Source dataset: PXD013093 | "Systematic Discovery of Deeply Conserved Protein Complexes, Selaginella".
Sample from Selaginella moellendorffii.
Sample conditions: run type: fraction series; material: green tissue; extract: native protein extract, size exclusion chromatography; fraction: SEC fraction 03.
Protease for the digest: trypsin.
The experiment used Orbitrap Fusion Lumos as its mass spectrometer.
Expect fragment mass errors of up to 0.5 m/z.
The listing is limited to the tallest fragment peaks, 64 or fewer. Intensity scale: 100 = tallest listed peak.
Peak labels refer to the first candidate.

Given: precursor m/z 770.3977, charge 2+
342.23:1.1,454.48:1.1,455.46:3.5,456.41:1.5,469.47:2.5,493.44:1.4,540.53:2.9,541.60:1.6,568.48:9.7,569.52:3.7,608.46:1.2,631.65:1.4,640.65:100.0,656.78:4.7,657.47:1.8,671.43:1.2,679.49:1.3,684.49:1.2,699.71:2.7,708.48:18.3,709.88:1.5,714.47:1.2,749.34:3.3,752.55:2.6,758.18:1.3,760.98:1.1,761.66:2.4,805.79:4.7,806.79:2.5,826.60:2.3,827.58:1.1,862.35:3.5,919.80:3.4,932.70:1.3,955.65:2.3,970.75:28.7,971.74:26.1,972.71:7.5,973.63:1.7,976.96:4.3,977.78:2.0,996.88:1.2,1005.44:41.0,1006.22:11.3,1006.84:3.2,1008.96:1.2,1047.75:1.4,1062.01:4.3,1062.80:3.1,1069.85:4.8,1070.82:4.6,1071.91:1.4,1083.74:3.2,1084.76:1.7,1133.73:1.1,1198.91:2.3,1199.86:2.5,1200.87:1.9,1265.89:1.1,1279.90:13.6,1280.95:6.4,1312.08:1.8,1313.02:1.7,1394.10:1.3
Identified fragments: 568.48 (b5-NH3) | 569.52 (b5-NH3 isotope) | 640.65 (y11 2+) | 826.60 (y7) | 827.58 (y7 isotope) | 955.65 (y8) | 1279.90 (y11) | 1280.95 (y11 isotope)
Peptide call: FIPVQEFADAFQK
Confidence in the match: 0.99
Mods: none
Monoisotopic mass: 1538.7769 Da
Mass error: +2.5 ppm
Matched intensity: 36%
Bonds covered: 3 of 12
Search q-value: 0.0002